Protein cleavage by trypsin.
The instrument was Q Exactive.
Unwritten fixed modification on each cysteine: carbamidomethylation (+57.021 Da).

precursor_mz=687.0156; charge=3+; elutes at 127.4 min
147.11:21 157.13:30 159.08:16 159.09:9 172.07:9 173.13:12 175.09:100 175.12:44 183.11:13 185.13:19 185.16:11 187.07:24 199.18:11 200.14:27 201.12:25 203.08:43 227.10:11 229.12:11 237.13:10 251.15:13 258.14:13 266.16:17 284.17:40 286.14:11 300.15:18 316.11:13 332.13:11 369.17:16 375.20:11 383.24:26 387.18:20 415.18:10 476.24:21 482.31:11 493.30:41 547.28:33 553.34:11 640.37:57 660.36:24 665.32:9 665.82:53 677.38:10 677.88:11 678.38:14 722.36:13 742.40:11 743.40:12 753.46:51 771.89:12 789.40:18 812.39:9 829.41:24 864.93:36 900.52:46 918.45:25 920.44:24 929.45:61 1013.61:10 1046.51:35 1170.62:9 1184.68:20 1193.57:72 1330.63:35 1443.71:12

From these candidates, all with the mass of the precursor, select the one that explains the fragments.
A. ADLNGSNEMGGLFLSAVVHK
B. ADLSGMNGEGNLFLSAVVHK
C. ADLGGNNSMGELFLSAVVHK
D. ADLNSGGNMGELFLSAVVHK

It's B: ADLSGMNGEGNLFLSAVVHK.

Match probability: 99%
Fragment annotation: y(6) (640.37) | y(7) (753.46) | y(8) (900.52) | y(2) (284.17) | y(3) (383.24) | b(2) (187.07) | y(1) (147.11) | b(4) (387.18) | y(11) (1184.68) | b(3) (300.15) | y(2)-H2O (266.16) | a(2) (159.08) | b(4)-H2O (369.17) | int LSG (258.14) | y(5) (553.34) | y(4) (482.31) | y(9) (1013.61)